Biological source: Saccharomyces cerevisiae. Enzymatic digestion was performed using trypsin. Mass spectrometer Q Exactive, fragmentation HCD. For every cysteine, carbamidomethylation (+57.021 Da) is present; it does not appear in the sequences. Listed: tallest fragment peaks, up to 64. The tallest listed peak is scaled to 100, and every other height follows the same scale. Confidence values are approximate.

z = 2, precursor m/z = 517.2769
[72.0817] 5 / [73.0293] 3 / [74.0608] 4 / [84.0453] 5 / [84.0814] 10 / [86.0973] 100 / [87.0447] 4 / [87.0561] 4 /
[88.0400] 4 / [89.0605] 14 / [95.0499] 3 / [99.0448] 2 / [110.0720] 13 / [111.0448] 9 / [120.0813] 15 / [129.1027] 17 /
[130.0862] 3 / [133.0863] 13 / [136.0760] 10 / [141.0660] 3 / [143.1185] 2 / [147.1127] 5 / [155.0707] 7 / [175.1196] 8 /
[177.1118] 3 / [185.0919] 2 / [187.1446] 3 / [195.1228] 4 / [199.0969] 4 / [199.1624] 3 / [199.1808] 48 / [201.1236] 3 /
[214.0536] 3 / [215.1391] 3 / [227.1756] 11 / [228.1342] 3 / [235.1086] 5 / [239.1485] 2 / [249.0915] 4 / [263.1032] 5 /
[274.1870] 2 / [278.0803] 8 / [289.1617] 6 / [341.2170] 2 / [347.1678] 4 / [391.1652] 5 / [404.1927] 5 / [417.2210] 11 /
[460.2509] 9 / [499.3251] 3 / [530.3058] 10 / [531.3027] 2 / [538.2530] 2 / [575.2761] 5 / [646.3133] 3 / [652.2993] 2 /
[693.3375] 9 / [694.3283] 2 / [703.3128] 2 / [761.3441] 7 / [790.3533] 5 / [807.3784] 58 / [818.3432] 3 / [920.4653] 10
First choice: LLNM(+31.99)LQNR
Conf.: 90%
Mods: dioxidation on M4; Elemental formula: C42H76N14O14S; Calculated monoisotopic mass: 1032.5386 Da; Precursor mass error: +0.6 ppm; Cleavages seen: 7 of 7; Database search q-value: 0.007; Protein match: m7GpppN-mRNA hydrolase (DCP2, P53550); Location: 934-941; Organism: Saccharomyces cerevisiae; Order not shown by the fragments: none
Ions assigned: 84.0453 is immonium Q-NH3 | 86.0973 is immonium L/I | 87.0561 is immonium N | 175.1196 is y1 | 199.1808 is a2 | 227.1756 is b2 | 228.1342 is int(LN) | 278.0803 is int(NM(+31.99)) | 289.1617 is y2 | 341.2170 is b3 | 347.1678 is y5^2+ | 391.1652 is int(LNM(+31.99)) | 404.1927 is y6^2+ | 417.2210 is y3 | 530.3058 is y4 | 693.3375 is y5 | 790.3533 is y6-NH3 | 807.3784 is y6 | 920.4653 is y7